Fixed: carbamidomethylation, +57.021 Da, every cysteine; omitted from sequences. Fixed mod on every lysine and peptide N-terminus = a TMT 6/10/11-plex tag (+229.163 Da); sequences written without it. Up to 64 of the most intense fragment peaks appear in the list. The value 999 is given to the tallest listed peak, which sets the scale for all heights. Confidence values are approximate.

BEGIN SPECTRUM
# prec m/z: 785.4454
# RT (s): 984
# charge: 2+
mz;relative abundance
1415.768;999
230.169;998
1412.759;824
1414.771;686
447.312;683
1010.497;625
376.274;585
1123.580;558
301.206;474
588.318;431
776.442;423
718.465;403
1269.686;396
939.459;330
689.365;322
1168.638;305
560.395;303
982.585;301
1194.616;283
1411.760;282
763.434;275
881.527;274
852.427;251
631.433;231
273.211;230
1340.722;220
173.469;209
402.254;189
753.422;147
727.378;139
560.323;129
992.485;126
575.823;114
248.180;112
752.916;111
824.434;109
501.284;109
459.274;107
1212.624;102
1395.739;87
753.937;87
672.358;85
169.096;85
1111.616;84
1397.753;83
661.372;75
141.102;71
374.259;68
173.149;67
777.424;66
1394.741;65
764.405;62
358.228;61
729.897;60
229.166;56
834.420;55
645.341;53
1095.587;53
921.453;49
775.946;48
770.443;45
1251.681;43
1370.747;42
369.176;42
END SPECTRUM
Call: ATGETYSAIAK (99%)
Modified residues: only the fixed ones | Elemental formula: C64[13C]8H118N14[15N]2O22 | Calculated mass: 1568.8816 Da | Share of listed intensity explained: 62% | Backbone bonds with an ion: 10 of 10 | Species: Chaetomium thermophilum
Annotation:
376.274	y1
447.312	y2
560.395	y3
631.433	y4
718.465	y5
881.527	y6
1111.616	y8
1168.638	y9
1269.686	y10
301.206	b1
402.254	b2
459.274	b3
588.318	b4
689.365	b5
852.427	b6
939.459	b7
1010.497	b8
1123.580	b9
1194.616	b10
575.823	y9-H2O++
1251.681	y10-H2O
834.420	b6-H2O
921.453	b7-H2O
992.485	b8-H2O
273.211	a1
374.259	a2
560.323	a4
661.372	a5
824.434	a6
1095.587	a9
776.442	parent-H2O++
230.169	whole tag

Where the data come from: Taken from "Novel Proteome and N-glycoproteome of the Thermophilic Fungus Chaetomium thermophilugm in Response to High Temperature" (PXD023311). The sample analysed here came from Thermochaetoides thermophila. Experimental condition: strain: CGMCC 3.17990; material: mycelium; medium: CCM medium; time: 3 days growth; temperature: 30, 50 and 55 °C mixed in one TMT set; fraction: 3. The sample was digested using trypsin. How were the spectra acquired? On Q Exactive Plus, using HCD.